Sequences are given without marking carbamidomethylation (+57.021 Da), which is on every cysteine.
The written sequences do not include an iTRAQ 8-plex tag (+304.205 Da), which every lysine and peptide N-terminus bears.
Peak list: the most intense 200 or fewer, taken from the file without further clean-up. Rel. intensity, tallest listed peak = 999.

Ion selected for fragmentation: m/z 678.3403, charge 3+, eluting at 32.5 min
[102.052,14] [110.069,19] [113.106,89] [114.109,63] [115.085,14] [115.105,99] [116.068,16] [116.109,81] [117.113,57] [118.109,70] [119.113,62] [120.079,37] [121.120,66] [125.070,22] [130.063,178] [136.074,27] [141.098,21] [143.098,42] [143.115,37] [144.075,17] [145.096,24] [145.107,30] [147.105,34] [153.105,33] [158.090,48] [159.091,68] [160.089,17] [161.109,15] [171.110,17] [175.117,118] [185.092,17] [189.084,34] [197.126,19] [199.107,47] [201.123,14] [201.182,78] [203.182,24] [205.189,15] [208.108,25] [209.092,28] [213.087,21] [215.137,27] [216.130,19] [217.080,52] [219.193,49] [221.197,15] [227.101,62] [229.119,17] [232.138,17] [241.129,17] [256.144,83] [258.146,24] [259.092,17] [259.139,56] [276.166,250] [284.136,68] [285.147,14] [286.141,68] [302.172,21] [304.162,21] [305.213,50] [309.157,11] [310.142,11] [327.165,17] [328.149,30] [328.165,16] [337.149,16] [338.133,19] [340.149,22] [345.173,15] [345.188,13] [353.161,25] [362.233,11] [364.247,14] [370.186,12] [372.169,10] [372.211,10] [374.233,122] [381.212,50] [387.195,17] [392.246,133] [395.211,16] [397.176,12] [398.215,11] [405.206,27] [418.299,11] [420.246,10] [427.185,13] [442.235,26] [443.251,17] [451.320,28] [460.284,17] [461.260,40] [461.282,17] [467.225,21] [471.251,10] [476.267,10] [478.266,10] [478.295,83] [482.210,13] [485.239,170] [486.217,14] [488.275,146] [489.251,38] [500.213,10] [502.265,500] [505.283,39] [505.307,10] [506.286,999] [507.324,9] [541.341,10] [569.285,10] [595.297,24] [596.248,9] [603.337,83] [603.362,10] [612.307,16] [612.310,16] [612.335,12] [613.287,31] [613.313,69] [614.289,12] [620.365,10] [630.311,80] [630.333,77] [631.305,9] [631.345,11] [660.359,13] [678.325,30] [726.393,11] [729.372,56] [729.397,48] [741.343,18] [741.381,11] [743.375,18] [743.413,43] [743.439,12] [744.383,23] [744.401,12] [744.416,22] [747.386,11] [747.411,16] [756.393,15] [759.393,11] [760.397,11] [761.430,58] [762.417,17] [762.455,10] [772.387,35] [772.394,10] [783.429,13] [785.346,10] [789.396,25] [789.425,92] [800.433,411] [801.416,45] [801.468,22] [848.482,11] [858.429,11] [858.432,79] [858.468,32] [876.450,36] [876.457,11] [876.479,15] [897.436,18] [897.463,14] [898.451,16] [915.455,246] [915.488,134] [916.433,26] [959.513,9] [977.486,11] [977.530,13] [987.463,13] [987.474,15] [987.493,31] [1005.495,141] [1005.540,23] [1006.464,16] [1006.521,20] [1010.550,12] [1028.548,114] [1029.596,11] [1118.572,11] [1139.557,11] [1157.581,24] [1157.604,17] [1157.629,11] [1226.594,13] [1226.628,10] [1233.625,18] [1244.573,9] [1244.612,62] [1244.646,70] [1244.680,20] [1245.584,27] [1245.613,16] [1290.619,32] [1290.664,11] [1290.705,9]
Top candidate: SNPWSELDGLQPETR
Confidence: 99%
Modified residues: only the fixed ones
Elemental formula: C81[13C]7H137N24[15N]O30
Monoisotopic mass: 2032.0168 Da
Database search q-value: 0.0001
Organism: Arachis hypogaea
Observed mass: 2031.999 Da
Residues whose order the peaks leave open: none
Explained peaks: [(175.117, "y1"), (276.166, "y2"), (405.206, "y3"), (502.265, "y4"), (630.311, "y5"), (743.413, "y6"), (372.211, "y6^2"), (800.433, "y7"), (915.455, "y8"), (1028.548, "y9"), (1157.581, "y10"), (1244.612, "y11"), (392.246, "b1"), (506.286, "b2"), (603.337, "b3"), (789.425, "b4"), (876.450, "b5"), (1005.495, "b6"), (1118.572, "b7"), (1233.625, "b8"), (1290.619, "b9"), (158.090, "y1-NH3"), (259.139, "y2-NH3"), (387.195, "y3-H2O"), (485.239, "y4-NH3"), (612.310, "y5-H2O"), (613.287, "y5-NH3"), (897.436, "y8-H2O"), (1139.557, "y10-H2O"), (1226.594, "y11-H2O"), (488.275, "b2-H2O"), (772.387, "b4-NH3"), (858.432, "b5-H2O"), (987.493, "b6-H2O"), (364.247, "a1"), (478.295, "a2"), (761.430, "a4"), (199.107, "int. PE-CO"), (201.123, "int. LD-CO"), (209.092, "int. PE-H2O"), (227.101, "int. PE"), (229.119, "int. LD"), (286.141, "int. LDG"), (310.142, "int. PET-H2O"), (328.149, "int. PET"), (500.213, "int. PWSE"), (159.091, "imm. W"), (305.213, "intact tag"), (113.106, "tag reporter"), (114.109, "tag reporter"), (115.105, "tag reporter"), (116.109, "tag reporter"), (117.113, "tag reporter"), (118.109, "tag reporter"), (119.113, "tag reporter"), (121.120, "tag reporter"), (614.289, "y5-NH3 isotope")]

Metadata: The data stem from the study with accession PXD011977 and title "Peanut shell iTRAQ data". The sample comes from Arachis hypogaea. Sample conditions: run type: fraction series; material: shell; extract: high-pH reversed-phase peptide fraction; itraq channels: mixed treatment conditions. Cleavage enzyme: trypsin. Acquisition instrument: TripleTOF 5600.